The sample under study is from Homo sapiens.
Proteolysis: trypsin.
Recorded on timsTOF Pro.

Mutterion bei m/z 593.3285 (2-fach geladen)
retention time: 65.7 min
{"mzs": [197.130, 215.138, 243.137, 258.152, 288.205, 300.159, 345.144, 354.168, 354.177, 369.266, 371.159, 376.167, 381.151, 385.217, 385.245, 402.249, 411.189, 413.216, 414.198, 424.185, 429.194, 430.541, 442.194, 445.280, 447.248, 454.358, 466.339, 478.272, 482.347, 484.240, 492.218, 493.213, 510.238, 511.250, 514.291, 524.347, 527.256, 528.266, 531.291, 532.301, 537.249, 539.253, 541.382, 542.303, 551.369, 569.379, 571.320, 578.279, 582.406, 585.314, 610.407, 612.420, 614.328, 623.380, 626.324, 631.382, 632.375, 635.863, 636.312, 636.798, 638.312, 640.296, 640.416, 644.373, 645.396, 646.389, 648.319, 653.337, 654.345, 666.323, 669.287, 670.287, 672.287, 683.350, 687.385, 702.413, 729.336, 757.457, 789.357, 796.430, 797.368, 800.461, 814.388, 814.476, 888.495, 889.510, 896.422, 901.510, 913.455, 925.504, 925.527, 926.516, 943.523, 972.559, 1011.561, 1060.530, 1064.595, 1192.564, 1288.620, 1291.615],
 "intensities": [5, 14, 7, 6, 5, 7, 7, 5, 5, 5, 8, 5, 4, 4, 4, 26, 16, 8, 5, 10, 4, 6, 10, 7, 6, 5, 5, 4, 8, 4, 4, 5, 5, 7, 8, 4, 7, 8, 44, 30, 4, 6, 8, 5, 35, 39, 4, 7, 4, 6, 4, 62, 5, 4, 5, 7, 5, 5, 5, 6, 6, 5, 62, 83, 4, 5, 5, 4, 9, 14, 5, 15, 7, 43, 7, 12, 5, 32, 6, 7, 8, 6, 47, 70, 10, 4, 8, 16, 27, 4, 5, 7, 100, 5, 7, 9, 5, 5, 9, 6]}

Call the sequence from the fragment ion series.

The neutral mass calculated from the precursor m/z 593.3285 and charge 2+ is 1184.642 Da.

Take water plus a proton (19.018) as the start and read the y series from the C-terminus:
y2 288.205: +269.187 = a gap that could be L/I + R
y3 402.249: +114.044 = N
y4 531.291: +129.042 = E
y5 644.373: +113.082 = L/I
y6 757.457: +113.084 = L/I
y7 814.476: +57.019 = G
y8 943.523: +129.047 = E
From the end of the y ladder to the whole peptide (MH+): 242.13 = a gap that could be E + L/I, or K + N

Series: b; read from: N-terminus; start: a proton (1.007):
b2 243.137: +242.130 = a gap that could be E + L/I, or K + N
b4 429.194: +186.057 = a gap that could be A + D, or E + G

Reading, N- to C-terminus: [gap 242.130]EGLLEN[gap 269.187] (unresolved stretches are given as masses). L stands for leucine or isoleucine, which have the same mass.

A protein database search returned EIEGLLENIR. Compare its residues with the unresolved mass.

242.130 = EI (calculated 242.127)
269.187 = IR (calculated 269.185)
Its calculated mass is 1184.640 Da, and the precursor gives 1184.642.

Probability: 0.99
Ions assigned: {"943.523": "y_8", "644.373": "y_5", "814.476": "y_7", "531.291": "y_4", "757.457": "y_6", "402.249": "y_3", "411.189": "b_4-H2O", "215.138": "a_2", "243.137": "b_2", "300.159": "int. IEG", "288.205": "y_2", "354.168": "b_3-H2O", "925.504": "y_8-H2O", "429.194": "b_4", "385.217": "y_3-NH3"}